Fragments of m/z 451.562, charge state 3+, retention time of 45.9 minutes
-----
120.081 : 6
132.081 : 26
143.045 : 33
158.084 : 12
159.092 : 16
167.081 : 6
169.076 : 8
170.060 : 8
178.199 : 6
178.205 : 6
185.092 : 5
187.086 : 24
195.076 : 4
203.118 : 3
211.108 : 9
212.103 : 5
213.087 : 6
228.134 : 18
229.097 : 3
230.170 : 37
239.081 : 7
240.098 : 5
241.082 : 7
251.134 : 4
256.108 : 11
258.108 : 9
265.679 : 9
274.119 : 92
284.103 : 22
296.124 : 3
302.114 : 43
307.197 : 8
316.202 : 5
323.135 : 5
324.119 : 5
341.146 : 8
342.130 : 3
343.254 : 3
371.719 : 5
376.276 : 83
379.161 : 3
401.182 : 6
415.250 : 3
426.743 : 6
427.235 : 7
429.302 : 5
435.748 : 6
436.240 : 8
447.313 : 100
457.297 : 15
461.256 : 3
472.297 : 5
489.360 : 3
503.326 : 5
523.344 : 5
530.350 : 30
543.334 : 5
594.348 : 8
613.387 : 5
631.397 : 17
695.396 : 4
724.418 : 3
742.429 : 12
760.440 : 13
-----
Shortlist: {"DWVQETM(ox)AK(tmt)": 0.99}
Modifications: oxidation on M7 and a TMT 6/10/11-plex tag on K9; Monoisotopic mass: 1351.6645 Da; Matched intensity: 59%; Bond coverage: 6 of 8; From protein: Haptoglobin (Hp, Q61646); Position in protein: 338-346; Protein's organism: Mus musculus; Order taken from the database: D1-W2, Q4-E5
Peaks accounted for: [(447.313, "y_2"), (274.119, "a_2"), (376.276, "y_1"), (302.114, "b_2"), (230.170, "intact tag"), (530.350, "y_3-CH4SO"), (284.103, "b_2-H2O"), (228.134, "internal-VQ"), (631.397, "y_4-CH4SO"), (159.092, "immonium W"), (760.440, "y_5-CH4SO"), (258.108, "internal-QE"), (594.348, "y_3"), (401.182, "b_3"), (429.302, "y_2-H2O"), (240.098, "internal-QE-H2O"), (695.396, "y_4")]

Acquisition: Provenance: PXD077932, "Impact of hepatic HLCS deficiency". Material from Mus musculus was analysed. Conditions of this sample: run type: fraction series; material: liver; genotype: Hlcs floxed; time: 24 h fasted; tmt mix: eGFP-injected control and iCre-injected Hlcs liver knockout; fraction: 8. Proteolysis was carried out with trypsin. Instrument: Orbitrap Fusion Lumos (fragmentation by HCD).